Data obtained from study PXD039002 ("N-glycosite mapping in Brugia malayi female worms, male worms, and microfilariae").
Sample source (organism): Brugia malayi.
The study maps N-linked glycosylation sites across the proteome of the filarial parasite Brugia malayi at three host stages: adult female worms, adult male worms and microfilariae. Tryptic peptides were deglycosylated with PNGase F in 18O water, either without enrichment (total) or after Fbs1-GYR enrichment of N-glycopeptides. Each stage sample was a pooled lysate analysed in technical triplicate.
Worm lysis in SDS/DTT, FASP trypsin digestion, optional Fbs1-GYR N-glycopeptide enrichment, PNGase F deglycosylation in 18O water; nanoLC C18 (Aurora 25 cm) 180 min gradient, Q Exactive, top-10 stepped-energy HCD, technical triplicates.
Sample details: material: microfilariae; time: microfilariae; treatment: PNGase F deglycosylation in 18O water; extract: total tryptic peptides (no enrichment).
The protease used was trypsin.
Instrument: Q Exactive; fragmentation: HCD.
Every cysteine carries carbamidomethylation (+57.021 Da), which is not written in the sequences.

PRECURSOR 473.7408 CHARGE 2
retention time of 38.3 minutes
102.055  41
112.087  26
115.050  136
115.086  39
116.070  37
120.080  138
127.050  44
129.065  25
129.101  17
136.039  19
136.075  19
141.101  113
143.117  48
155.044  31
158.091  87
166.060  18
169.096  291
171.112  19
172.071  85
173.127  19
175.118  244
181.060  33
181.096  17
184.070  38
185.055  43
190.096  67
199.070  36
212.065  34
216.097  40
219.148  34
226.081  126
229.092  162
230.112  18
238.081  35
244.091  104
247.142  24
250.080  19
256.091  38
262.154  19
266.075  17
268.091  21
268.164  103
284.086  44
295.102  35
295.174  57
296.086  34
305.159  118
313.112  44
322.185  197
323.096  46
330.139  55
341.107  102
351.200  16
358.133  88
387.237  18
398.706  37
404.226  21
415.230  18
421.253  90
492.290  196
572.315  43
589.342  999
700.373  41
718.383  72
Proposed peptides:
1. GGNEPAVFR - 99%
PTMs: none | Molecular formula: C41H63N13O13 | Calculated monoisotopic mass: 945.4668 Da | Precursor error: +0.2 ppm | Intensity explained: 81% | Backbone bonds with an ion: 7 of 8 | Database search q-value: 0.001 | Order not shown by the fragments: none
Fragment matches: 102.055 imm. E; 112.087 imm. R-NH3; 115.050 b(2); 120.080 imm. F; 141.101 internal PA-CO; 143.117 internal AV-CO; 158.091 y(1)-NH3; 169.096 internal PA; 171.112 internal AV; 172.071 internal GN; 175.118 y(1); 212.065 b(3)-NH3; 216.097 internal NE-CO; 219.148 internal VF-CO; 226.081 internal NE-H2O; 229.092 b(3); 244.091 internal NE; 247.142 internal VF; 268.164 internal PAV; 295.174 y(5)^2; 305.159 y(2)-NH3; 322.185 y(2); 330.139 a(4); 341.107 b(4)-NH3; 358.133 b(4); 404.226 y(3)-NH3; 415.230 internal PAVF; 421.253 y(3); 492.290 y(4); 572.315 y(5)-NH3; 589.342 y(5); 700.373 y(6)-H2O; 718.383 y(6)